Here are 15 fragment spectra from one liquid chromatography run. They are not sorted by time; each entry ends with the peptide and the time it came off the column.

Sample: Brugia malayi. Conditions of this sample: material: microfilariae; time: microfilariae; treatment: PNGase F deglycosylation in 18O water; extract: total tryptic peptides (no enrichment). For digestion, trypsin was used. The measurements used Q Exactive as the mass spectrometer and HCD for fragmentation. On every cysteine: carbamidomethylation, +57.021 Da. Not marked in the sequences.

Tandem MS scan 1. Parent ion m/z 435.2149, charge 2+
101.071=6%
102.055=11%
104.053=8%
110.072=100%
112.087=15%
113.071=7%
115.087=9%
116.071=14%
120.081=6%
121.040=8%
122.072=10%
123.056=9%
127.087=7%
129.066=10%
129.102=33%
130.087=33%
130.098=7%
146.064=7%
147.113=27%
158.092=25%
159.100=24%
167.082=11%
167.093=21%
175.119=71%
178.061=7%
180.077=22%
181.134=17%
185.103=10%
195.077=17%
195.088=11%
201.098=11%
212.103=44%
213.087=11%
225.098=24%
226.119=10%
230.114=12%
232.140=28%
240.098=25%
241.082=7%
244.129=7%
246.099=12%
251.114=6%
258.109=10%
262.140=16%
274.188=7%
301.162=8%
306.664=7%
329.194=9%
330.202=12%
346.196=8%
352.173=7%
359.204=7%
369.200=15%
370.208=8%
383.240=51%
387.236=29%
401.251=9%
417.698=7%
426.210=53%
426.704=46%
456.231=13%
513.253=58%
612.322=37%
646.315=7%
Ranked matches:
  QEVGSHGR, near certain, 99%
Fragment annotation: a1 = 101.07 | E immonium = 102.06 | H immonium = 110.07 | R-NH3 immonium = 112.09 | y1-NH3 = 158.09 | internal HG-CO = 167.09 | y1 = 175.12 | internal HG = 195.09 | internal SH = 225.10 | internal VGS-H2O = 226.12 | a2 = 230.11 | y2 = 232.14 | b2-H2O = 240.10 | b2-NH3 = 241.08 | internal VGS = 244.13 | b2 = 258.11 | y6++ = 306.66 | y3-NH3 = 352.17 | y3 = 369.20 | precursor-H2O++ = 426.21 | precursor-NH3++ = 426.70 | y4 = 456.23 | y5 = 513.25 | y6 = 612.32
Elution time: 10.8 minutes

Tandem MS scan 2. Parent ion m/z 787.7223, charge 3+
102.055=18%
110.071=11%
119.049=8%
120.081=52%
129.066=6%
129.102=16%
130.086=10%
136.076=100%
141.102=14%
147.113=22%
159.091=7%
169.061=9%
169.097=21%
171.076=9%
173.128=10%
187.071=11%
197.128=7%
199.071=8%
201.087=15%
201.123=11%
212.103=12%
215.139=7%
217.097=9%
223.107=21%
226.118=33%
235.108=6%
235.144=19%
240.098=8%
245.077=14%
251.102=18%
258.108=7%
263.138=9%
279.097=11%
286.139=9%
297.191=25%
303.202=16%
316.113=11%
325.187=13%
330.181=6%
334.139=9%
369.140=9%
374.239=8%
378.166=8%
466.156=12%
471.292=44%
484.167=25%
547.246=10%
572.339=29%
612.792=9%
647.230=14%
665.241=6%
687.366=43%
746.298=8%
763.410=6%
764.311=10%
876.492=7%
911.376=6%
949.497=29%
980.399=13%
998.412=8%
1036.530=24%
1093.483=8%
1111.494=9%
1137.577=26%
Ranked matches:
  EGAEDYVFSLLTSYVDTPAGVK, near certain, 99%
Fragment annotation: a1 = 102.06 | F immonium = 120.08 | internal GA = 129.07 | y1-H2O = 129.10 | y1-NH3 = 130.09 | Y immonium = 136.08 | internal PA-CO = 141.10 | y1 = 147.11 | b2-H2O = 169.06 | internal PA = 169.10 | internal SL-CO = 173.13 | b2 = 187.07 | internal LT-H2O = 197.13 | internal AE = 201.09 | internal SL = 201.12 | internal LT = 215.14 | internal FS-H2O = 217.10 | internal SY-CO = 223.11 | internal PAG = 226.12 | internal FS = 235.11 | internal YV-CO = 235.14 | b3-H2O = 240.10 | internal ED = 245.08 | internal SY = 251.10 | b3 = 258.11 | internal YV = 263.14 | internal DY = 279.10 | y3 = 303.20 | internal AED = 316.11 | internal PAGV = 325.19 | b4-H2O = 369.14 | y4 = 374.24 | internal DYV = 378.17 | y5 = 471.29 | b5-H2O = 484.17 | y6 = 572.34 | b6-H2O = 647.23 | b6 = 665.24 | y7 = 687.37 | b7-H2O = 746.30 | b7 = 764.31 | b8 = 911.38 | y9 = 949.50 | b9-H2O = 980.40 | b9 = 998.41 | y10 = 1036.53 | b10-H2O = 1093.48 | b10 = 1111.49 | y11 = 1137.58
Elution time: 156.4 minutes

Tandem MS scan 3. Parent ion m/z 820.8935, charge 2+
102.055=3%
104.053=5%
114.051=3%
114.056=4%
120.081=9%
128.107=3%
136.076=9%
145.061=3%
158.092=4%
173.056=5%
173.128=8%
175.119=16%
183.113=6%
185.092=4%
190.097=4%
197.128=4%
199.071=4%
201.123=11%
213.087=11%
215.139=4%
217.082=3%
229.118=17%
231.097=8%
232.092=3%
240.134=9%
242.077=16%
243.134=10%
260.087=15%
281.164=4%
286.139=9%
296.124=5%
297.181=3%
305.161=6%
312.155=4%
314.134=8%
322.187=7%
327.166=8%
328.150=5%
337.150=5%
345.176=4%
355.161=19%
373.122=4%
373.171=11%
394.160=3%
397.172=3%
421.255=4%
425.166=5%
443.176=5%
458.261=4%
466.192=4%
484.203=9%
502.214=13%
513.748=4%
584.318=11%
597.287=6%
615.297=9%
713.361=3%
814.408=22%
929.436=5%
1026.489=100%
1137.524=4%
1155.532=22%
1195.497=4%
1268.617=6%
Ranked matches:
  IDGSLEPDTEYVFR, near certain, 99%
Fragment annotation: E immonium = 102.06 | F immonium = 120.08 | Y immonium = 136.08 | internal GS = 145.06 | y1-NH3 = 158.09 | internal DG = 173.06 | y1 = 175.12 | internal PD-CO = 185.09 | internal DT-H2O = 199.07 | a2 = 201.12 | internal PD = 213.09 | internal LE-CO = 215.14 | internal DT = 217.08 | b2 = 229.12 | internal TE = 231.10 | internal DGS-H2O = 242.08 | internal LE = 243.13 | internal DGS = 260.09 | b3 = 286.14 | internal PDT-H2O = 296.12 | y2-NH3 = 305.16 | internal PDT = 314.13 | y2 = 322.19 | a4 = 345.18 | b4-H2O = 355.16 | b4 = 373.17 | internal TEY = 394.16 | y3 = 421.26 | internal EPDT = 443.18 | y8++ = 513.75 | y4 = 584.32 | b6-H2O = 597.29 | b6 = 615.30 | y5 = 713.36 | y6 = 814.41 | y7 = 929.44 | y8 = 1026.49 | y9-H2O = 1137.52 | y9 = 1155.53 | y10 = 1268.62
Elution time: 80.1 minutes

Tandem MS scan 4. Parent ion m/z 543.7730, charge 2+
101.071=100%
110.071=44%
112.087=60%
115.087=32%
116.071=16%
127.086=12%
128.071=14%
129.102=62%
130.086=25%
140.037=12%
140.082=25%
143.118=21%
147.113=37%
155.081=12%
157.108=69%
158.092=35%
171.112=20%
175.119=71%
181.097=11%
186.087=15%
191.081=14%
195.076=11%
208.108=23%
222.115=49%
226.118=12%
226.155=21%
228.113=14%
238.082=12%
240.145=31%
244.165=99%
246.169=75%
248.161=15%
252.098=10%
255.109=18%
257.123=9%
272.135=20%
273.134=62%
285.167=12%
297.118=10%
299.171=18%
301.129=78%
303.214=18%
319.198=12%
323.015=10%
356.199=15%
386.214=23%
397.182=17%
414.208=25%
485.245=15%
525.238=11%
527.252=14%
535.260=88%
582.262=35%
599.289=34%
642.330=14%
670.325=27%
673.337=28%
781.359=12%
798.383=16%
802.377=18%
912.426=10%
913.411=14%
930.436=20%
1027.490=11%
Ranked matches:
  RQEANAQNR, near certain, 99%
Fragment annotation: Q immonium = 101.07 | R-NH3 immonium = 112.09 | y1-H2O = 157.11 | y1-NH3 = 158.09 | y1 = 175.12 | internal ANA = 257.12 | y2-NH3 = 272.14 | b2 = 285.17 | a3 = 386.21 | b3-NH3 = 397.18 | b3 = 414.21 | b4 = 485.25 | precursor-NH3++ = 535.26 | b5-NH3 = 582.26 | b5 = 599.29 | a6 = 642.33 | b6 = 670.33 | y6 = 673.34 | b7-NH3 = 781.36 | b7 = 798.38 | y7 = 802.38 | b8 = 912.43 | y8-NH3 = 913.41 | y8 = 930.44
Elution time: 9.9 minutes

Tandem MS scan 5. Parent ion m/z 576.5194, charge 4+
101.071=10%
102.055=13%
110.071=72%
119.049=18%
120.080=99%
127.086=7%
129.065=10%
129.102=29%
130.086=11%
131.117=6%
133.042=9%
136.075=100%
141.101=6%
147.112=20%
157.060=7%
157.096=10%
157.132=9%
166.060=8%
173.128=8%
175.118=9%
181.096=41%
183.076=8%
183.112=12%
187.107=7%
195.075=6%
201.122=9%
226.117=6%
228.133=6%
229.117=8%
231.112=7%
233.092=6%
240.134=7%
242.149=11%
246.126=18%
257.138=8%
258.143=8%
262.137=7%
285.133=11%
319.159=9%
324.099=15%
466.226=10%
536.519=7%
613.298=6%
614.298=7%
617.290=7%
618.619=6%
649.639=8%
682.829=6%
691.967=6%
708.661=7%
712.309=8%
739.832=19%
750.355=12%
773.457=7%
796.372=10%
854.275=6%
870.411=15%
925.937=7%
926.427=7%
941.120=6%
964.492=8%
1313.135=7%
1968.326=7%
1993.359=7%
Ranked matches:
  YCLQFLDDFHTIHFFGDK, near certain, 99%
Fragment annotation: Q immonium = 101.07 | H immonium = 110.07 | F immonium = 120.08 | y1-H2O = 129.10 | y1-NH3 = 130.09 | C(cam) immonium = 133.04 | Y immonium = 136.08 | y1 = 147.11 | internal LD-CO = 201.12 | internal LD = 229.12 | internal LQ = 242.15 | internal FH-CO = 257.14 | y2 = 262.14 | internal FH = 285.13 | y3 = 319.16 | b2 = 324.10 | y4 = 466.23 | y5 = 613.30 | b5 = 712.31 | y12++ = 739.83 | y6 = 750.36 | y13++ = 796.37 | y8 = 964.49
Elution time: 154.9 minutes

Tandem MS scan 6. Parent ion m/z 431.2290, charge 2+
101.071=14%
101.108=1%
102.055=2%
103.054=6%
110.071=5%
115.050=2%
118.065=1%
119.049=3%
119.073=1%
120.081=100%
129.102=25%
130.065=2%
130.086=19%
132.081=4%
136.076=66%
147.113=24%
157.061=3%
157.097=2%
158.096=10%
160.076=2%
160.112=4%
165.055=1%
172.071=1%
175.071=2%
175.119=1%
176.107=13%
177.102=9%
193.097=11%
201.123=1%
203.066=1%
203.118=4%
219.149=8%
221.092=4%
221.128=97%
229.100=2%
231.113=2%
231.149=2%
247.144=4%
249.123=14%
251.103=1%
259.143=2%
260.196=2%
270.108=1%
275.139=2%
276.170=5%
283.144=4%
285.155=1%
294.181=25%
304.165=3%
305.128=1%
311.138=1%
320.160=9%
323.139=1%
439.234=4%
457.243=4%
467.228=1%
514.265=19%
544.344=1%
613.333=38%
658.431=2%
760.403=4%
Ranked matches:
  TFVGYFK, near certain, 99%
Fragment annotation: K immonium = 101.11 | F immonium = 120.08 | y1-H2O = 129.10 | y1-NH3 = 130.09 | Y immonium = 136.08 | y1 = 147.11 | internal VG = 157.10 | internal GY-CO = 193.10 | internal FV-CO = 219.15 | internal GY = 221.09 | a2 = 221.13 | b2-H2O = 231.11 | internal FV = 247.14 | b2 = 249.12 | y2-H2O = 276.17 | internal YF-CO = 283.14 | y2 = 294.18 | internal FVG = 304.17 | internal YF = 311.14 | internal VGY = 320.16 | y3-H2O = 439.23 | y3 = 457.24 | internal FVGY = 467.23 | y4 = 514.27 | y5 = 613.33 | y6 = 760.40
Elution time: 55.5 minutes

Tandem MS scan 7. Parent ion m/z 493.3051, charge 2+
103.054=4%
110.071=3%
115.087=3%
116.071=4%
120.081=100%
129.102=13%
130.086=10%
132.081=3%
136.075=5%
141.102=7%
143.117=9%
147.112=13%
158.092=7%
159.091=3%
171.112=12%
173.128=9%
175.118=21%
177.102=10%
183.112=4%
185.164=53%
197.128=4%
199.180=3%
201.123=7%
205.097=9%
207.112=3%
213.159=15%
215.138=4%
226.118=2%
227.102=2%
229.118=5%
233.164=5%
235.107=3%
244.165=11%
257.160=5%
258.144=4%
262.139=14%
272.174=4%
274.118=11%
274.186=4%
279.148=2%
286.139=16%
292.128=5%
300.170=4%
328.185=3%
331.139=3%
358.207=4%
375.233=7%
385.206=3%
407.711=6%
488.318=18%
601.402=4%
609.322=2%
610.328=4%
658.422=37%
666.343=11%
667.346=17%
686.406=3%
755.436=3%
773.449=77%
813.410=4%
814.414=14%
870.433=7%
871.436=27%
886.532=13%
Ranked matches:
  VLDGLLTVR, near certain, 99%
Fragment annotation: y1-NH3 = 158.09 | y1 = 175.12 | a2 = 185.16 | b2 = 213.16 | y2-NH3 = 257.16 | y2 = 274.19 | internal LDG = 286.14 | b3 = 328.19 | y3-NH3 = 358.21 | y3 = 375.23 | b4 = 385.21 | y4 = 488.32 | y5 = 601.40 | y6 = 658.42 | y7-H2O = 755.44 | y7 = 773.45 | y8 = 886.53
Elution time: 74.7 minutes

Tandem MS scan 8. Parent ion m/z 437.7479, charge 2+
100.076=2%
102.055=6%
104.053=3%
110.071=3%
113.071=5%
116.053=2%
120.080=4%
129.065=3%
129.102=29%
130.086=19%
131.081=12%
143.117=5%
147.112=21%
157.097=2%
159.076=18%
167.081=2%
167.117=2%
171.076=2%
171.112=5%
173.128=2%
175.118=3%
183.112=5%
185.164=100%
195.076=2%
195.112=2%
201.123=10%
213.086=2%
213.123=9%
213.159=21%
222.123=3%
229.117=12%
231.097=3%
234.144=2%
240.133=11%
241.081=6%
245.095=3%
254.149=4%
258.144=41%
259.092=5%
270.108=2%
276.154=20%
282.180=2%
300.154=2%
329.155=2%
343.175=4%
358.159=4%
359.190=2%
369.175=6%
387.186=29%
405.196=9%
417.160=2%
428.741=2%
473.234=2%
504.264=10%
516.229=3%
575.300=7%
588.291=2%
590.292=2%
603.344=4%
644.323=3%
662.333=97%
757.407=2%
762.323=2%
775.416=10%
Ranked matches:
  VISAVEEK, near certain, 99%
Fragment annotation: E immonium = 102.06 | y1-H2O = 129.10 | y1-NH3 = 130.09 | internal SA-CO = 131.08 | internal AV-CO = 143.12 | y1 = 147.11 | internal SA = 159.08 | internal AV = 171.11 | internal IS-CO = 173.13 | internal IS-H2O = 183.11 | a2 = 185.16 | internal IS = 201.12 | b2 = 213.16 | internal VE = 229.12 | internal EE-CO = 231.10 | internal EE-H2O = 241.08 | y2-H2O = 258.14 | internal EE = 259.09 | y2 = 276.15 | b3-H2O = 282.18 | internal AVE = 300.15 | internal VEE = 358.16 | y3-H2O = 387.19 | y3 = 405.20 | precursor-H2O++ = 428.74 | y4 = 504.26 | y5 = 575.30 | y6-H2O = 644.32 | y6 = 662.33 | y7-H2O = 757.41 | y7 = 775.42
Elution time: 25.7 minutes

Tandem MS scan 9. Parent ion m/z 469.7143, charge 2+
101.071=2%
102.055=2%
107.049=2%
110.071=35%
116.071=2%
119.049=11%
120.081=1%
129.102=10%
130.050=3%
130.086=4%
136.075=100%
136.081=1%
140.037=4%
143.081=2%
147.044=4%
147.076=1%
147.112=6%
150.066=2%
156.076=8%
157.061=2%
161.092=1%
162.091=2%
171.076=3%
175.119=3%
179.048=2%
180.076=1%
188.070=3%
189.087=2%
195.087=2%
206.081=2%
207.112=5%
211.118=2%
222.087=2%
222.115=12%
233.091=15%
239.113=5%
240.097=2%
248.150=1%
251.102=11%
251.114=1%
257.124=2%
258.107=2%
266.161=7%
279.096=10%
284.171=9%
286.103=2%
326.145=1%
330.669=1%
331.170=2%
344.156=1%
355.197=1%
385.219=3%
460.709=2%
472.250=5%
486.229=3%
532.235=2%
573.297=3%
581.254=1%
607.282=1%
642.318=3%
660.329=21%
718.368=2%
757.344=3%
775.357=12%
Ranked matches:
  YDSTSTHK, near certain, 99%
Fragment annotation: H immonium = 110.07 | y1-H2O = 129.10 | y1-NH3 = 130.09 | Y immonium = 136.08 | y1 = 147.11 | internal ST-CO = 161.09 | internal ST-H2O = 171.08 | internal ST = 189.09 | internal TH-CO = 211.12 | internal TH = 239.11 | a2 = 251.10 | y2-H2O = 266.16 | b2 = 279.10 | y2 = 284.17 | internal STH = 326.15 | y6++ = 330.67 | y3 = 385.22 | precursor-H2O++ = 460.71 | y4 = 472.25 | y5 = 573.30 | y6-H2O = 642.32 | y6 = 660.33 | y7-H2O = 757.34 | y7 = 775.36
Elution time: 9.9 minutes

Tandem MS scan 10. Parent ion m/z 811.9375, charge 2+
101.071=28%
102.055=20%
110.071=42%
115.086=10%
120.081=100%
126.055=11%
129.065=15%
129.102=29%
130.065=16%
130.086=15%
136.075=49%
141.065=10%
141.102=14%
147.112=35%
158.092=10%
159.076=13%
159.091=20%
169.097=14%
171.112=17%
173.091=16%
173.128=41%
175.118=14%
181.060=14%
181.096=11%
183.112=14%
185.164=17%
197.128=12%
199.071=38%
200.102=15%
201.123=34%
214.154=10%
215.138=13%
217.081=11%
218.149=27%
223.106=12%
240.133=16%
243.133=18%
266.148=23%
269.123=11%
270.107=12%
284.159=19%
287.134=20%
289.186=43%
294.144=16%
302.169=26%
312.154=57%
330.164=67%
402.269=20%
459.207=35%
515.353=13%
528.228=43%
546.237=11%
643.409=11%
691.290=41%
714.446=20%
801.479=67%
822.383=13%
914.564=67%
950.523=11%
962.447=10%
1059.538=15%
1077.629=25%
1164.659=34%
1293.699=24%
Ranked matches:
  [Acetyl]-SSIESYLSAQILAAK, near certain, 99%
Fragment annotation: Q immonium = 101.07 | a1 = 102.06 | y1-H2O = 129.10 | y1-NH3 = 130.09 | Y immonium = 136.08 | internal SA-H2O = 141.07 | y1 = 147.11 | internal SA = 159.08 | b2-H2O = 199.07 | internal AQ = 200.10 | y2-NH3 = 201.12 | internal IE-CO = 215.14 | b2 = 217.08 | y2 = 218.15 | internal IE = 243.13 | internal SAQ-H2O = 269.12 | internal SAQ = 287.13 | y3 = 289.19 | a3 = 302.17 | b3-H2O = 312.15 | b3 = 330.16 | y4 = 402.27 | b4 = 459.21 | y5 = 515.35 | b5-H2O = 528.23 | b5 = 546.24 | y6 = 643.41 | b6-H2O = 691.29 | y7 = 714.45 | y8 = 801.48 | b7 = 822.38 | y9 = 914.56 | b9-H2O = 962.45 | y10 = 1077.63 | y11 = 1164.66 | y12 = 1293.70
Elution time: 127.3 minutes

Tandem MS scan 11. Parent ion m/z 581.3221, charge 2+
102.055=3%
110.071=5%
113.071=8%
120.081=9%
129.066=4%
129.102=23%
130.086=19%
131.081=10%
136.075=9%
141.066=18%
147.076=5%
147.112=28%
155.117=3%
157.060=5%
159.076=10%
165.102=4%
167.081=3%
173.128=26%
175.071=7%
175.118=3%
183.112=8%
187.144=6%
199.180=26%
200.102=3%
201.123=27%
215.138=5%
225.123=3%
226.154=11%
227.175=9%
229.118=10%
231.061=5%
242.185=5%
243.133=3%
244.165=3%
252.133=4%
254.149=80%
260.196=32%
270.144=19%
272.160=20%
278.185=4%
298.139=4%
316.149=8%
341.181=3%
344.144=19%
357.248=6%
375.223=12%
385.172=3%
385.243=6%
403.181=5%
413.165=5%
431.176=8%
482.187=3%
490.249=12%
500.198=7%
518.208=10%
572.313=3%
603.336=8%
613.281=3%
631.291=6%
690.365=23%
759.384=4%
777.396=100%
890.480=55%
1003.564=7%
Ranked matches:
  GTIISSLDDLK, near certain, 99%
Fragment annotation: y1-H2O = 129.10 | y1-NH3 = 130.09 | a2 = 131.08 | b2-H2O = 141.07 | internal SS-CO = 147.08 | y1 = 147.11 | internal SS-H2O = 157.06 | b2 = 159.08 | internal IS-CO = 173.13 | internal SS = 175.07 | internal IS-H2O = 183.11 | internal TI-CO = 187.14 | internal II-CO = 199.18 | internal IS = 201.12 | internal TI = 215.14 | internal II = 227.18 | internal LD = 229.12 | internal DD = 231.06 | y2-H2O = 242.19 | a3 = 244.17 | b3-H2O = 254.15 | y2 = 260.20 | b3 = 272.16 | internal SLD-H2O = 298.14 | internal SLD = 316.15 | internal LDD = 344.14 | a4 = 357.25 | y3 = 375.22 | b4 = 385.24 | internal SSLD = 403.18 | internal SLDD = 431.18 | y4 = 490.25 | precursor-H2O++ = 572.31 | y5 = 603.34 | y6 = 690.37 | y7-H2O = 759.38 | y7 = 777.40 | y8 = 890.48 | y9 = 1003.56
Elution time: 77.2 minutes

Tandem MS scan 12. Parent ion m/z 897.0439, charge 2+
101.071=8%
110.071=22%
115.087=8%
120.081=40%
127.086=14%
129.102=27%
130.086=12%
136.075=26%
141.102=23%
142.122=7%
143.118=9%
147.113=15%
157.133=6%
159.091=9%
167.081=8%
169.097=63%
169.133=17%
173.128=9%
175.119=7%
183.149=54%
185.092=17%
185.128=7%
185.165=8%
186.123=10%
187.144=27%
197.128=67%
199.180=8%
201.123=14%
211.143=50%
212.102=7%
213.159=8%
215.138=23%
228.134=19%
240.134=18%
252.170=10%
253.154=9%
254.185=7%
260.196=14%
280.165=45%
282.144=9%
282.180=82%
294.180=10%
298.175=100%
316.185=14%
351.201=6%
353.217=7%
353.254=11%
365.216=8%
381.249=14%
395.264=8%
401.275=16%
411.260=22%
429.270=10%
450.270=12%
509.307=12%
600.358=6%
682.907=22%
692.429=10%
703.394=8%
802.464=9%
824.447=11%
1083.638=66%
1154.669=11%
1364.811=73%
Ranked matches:
  ITTLPLAPAIVQLSDIK, near certain, 99%
Fragment annotation: Q immonium = 101.07 | y1-H2O = 129.10 | y1-NH3 = 130.09 | y1 = 147.11 | a2 = 187.14 | b2-H2O = 197.13 | b2 = 215.14 | internal APA = 240.13 | y2 = 260.20 | internal PLA = 282.18 | b3-H2O = 298.18 | b3 = 316.19 | internal LAPA = 353.22 | internal PAIV = 381.25 | internal LPLA = 395.26 | a4 = 401.28 | b4-H2O = 411.26 | b4 = 429.27 | internal PLAPA = 450.27 | internal PAIVQ = 509.31 | y13++ = 682.91 | b7-H2O = 692.43 | y6 = 703.39 | y7 = 802.46 | y10 = 1083.64 | y11 = 1154.67 | y13 = 1364.81
Elution time: 133.1 minutes

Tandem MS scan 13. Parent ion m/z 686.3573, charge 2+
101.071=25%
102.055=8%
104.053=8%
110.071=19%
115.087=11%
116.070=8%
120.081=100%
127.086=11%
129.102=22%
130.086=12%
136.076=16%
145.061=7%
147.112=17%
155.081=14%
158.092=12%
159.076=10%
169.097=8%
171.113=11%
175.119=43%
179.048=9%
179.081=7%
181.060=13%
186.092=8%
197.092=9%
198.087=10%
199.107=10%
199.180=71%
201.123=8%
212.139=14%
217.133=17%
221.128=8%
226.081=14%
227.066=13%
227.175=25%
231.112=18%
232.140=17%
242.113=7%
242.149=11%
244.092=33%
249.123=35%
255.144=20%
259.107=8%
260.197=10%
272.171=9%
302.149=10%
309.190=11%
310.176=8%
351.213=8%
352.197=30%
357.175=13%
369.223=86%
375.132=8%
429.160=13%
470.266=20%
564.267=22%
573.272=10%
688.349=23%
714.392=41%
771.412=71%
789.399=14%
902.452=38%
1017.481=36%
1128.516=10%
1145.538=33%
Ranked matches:
  IIQDMGPFTPPR, near certain, 99%
Fragment annotation: Q immonium = 101.07 | M immonium = 104.05 | F immonium = 120.08 | internal GP-CO = 127.09 | internal GP = 155.08 | y1-NH3 = 158.09 | internal TP-CO = 171.11 | y1 = 175.12 | internal TP = 199.11 | a2 = 199.18 | internal FT-CO = 221.13 | b2 = 227.18 | internal FT-H2O = 231.11 | internal IQ = 242.15 | internal QD = 244.09 | internal FT = 249.12 | y2-NH3 = 255.14 | y2 = 272.17 | internal GPF = 302.15 | y3-H2O = 351.21 | y3-NH3 = 352.20 | internal IQD = 357.18 | y3 = 369.22 | internal QDM = 375.13 | y10-H2O++ = 564.27 | y10++ = 573.27 | y6 = 714.39 | y7 = 771.41 | y9 = 1017.48 | y10-NH3 = 1128.52 | y10 = 1145.54
Elution time: 70.6 minutes

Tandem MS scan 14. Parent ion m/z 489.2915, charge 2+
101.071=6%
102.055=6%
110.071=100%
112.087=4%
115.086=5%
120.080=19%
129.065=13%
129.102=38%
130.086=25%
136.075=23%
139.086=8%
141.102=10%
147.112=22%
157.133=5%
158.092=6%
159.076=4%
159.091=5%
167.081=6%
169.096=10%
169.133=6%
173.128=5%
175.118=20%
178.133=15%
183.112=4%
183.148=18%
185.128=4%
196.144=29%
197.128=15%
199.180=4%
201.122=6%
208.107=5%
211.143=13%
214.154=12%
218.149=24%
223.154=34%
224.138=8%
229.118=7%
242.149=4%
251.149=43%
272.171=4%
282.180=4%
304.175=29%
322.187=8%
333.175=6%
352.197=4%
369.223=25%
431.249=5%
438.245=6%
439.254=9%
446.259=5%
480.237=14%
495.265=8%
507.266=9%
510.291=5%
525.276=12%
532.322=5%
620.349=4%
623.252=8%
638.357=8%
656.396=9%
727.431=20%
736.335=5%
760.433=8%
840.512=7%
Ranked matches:
  HLAPILDAK, near certain, 99%
Fragment annotation: H immonium = 110.07 | y1-H2O = 129.10 | y1-NH3 = 130.09 | internal AP-CO = 141.10 | y1 = 147.11 | internal LA-CO = 157.13 | internal AP = 169.10 | internal PI-CO = 183.15 | internal LA = 185.13 | y2-NH3 = 201.12 | internal PI = 211.14 | y2 = 218.15 | a2 = 223.15 | internal LD = 229.12 | b2 = 251.15 | internal LAP = 282.18 | b3-H2O = 304.18 | b3 = 322.19 | y3 = 333.18 | internal PILD = 439.25 | y4 = 446.26 | internal PILDA = 510.29 | b5 = 532.32 | y6 = 656.40 | y7 = 727.43 | b7 = 760.43 | y8 = 840.51
Elution time: 40.0 minutes

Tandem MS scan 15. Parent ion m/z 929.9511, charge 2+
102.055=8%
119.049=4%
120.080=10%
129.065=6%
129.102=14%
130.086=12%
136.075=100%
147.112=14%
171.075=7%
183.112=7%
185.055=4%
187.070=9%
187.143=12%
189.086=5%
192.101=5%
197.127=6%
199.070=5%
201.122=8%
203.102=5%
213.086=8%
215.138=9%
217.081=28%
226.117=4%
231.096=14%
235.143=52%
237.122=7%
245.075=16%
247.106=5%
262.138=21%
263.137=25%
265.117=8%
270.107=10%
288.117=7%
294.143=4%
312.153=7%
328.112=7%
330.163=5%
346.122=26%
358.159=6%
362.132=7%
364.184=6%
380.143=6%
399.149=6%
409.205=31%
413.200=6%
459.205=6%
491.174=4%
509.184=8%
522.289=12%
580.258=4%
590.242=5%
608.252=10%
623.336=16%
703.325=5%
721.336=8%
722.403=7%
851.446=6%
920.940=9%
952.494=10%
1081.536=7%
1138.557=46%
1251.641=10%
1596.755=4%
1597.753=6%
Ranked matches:
  VYTDEIGETEVTIFDK, near certain, 99%
Fragment annotation: E immonium = 102.06 | F immonium = 120.08 | y1-H2O = 129.10 | y1-NH3 = 130.09 | Y immonium = 136.08 | y1 = 147.11 | internal VT-H2O = 183.11 | internal GE = 187.07 | internal TI-CO = 187.14 | internal TD-CO = 189.09 | internal TI-H2O = 197.13 | internal TD-H2O = 199.07 | internal VT = 201.12 | internal ET-CO = 203.10 | internal ET-H2O = 213.09 | internal TI = 215.14 | internal TD = 217.08 | internal ET = 231.10 | a2 = 235.14 | internal YT-CO = 237.12 | internal DE = 245.08 | internal YT-H2O = 247.11 | y2 = 262.14 | b2 = 263.14 | internal YT = 265.12 | internal GET-H2O = 270.11 | internal GET = 288.12 | internal TEV-H2O = 312.15 | internal TDE-H2O = 328.11 | internal TEV = 330.16 | internal TDE = 346.12 | internal DEI = 358.16 | internal YTD-H2O = 362.13 | b3 = 364.18 | internal YTD = 380.14 | y3 = 409.21 | internal TDEI = 459.21 | internal YTDE = 509.18 | y4 = 522.29 | a5 = 580.26 | b5-H2O = 590.24 | b5 = 608.25 | y5 = 623.34 | b6-H2O = 703.33 | b6 = 721.34 | y6 = 722.40 | y7 = 851.45 | precursor-H2O++ = 920.94 | y8 = 952.49 | y9 = 1081.54 | y10 = 1138.56 | y11 = 1251.64 | y14 = 1596.76 | b14 = 1597.75
Elution time: 91.2 minutes